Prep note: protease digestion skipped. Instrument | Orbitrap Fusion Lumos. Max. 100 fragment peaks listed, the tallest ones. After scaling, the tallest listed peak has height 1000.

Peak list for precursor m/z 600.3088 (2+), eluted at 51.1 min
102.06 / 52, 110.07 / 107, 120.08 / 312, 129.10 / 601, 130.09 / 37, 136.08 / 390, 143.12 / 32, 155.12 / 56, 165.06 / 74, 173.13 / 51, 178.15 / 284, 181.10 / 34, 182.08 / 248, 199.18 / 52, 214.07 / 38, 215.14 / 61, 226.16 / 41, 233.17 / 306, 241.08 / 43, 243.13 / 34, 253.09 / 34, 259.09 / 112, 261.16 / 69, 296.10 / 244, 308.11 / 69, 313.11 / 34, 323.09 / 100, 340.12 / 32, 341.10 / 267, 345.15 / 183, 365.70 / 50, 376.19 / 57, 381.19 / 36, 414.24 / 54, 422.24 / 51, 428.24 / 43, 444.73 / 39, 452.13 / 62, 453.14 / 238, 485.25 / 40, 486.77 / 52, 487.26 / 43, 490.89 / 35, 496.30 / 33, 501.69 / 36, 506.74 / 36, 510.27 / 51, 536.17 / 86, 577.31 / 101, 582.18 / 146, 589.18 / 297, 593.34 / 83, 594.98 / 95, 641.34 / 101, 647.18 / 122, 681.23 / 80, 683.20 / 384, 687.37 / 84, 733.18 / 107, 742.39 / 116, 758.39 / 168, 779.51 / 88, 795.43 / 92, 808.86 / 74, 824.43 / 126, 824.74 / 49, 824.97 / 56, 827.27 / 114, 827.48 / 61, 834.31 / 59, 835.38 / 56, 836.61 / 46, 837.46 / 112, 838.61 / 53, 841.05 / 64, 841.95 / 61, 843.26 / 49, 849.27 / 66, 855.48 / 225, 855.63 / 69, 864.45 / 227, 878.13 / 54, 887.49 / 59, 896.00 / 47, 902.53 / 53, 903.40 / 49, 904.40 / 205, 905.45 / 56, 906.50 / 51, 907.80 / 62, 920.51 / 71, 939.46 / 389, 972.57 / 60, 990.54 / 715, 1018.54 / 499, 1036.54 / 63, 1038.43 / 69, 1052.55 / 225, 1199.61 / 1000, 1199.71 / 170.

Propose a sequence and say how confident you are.
FLDHKTLYY
ID confidence: 99%
Other candidates: none

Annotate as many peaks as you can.
1199.61,prec
990.54,a8
1018.54,b8
136.08,immonium Y
939.46,y7
120.08,immonium F
233.17,a2
182.08,y1
1052.55,y8
855.48,b7
345.15,y2
824.43,y6
742.39,b6
837.46,b7-H2O
110.07,immonium H
641.34,b5
687.37,y5
261.16,b2
827.48,a7
376.19,b3
428.24,b7++
381.19,int. DHK

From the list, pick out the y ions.
y1, y2, y5, y6, y7 and y8.